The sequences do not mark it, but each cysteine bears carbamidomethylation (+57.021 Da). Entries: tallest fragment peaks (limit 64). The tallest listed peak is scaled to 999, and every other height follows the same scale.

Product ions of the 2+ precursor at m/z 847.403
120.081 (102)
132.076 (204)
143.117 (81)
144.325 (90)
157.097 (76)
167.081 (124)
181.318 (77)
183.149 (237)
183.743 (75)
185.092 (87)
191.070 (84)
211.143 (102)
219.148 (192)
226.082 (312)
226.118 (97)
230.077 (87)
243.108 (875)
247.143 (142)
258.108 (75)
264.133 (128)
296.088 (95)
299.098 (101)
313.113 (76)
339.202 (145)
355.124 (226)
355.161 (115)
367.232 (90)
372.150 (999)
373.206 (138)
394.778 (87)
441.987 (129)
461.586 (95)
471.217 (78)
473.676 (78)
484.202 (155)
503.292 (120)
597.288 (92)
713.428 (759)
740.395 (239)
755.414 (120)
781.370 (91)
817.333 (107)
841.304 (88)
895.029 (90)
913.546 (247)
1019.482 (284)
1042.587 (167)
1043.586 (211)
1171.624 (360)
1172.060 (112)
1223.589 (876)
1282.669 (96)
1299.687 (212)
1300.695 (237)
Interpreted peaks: 372.150 b3; 1223.589 y10; 243.108 b2; 226.082 b2-17; 740.395 y6; 355.124 b3-17; 484.202 internal-PQEE; 355.161 internal-PQE; 120.081 F immonium; 781.370 y13-18(2+); 471.217 b4
Hits:
* NQEVPQEEFGEFIK (strong)
Mods: none; Chemical formula: C76H112N18O26; Explained intensity: 39%; Cleavages seen: 4 of 13; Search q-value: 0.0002; Protein match: peptidylprolyl isomerase (FKBP10, A0A671Y0F3); Residues: 505-518; Taxon: Sparus aurata; Measured neutral mass: 1692.791 Da

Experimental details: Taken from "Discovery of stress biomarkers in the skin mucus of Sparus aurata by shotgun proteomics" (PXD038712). Sample organism: Sparus aurata. Proteins were cut into peptides with trypsin. Spectra from Q Exactive.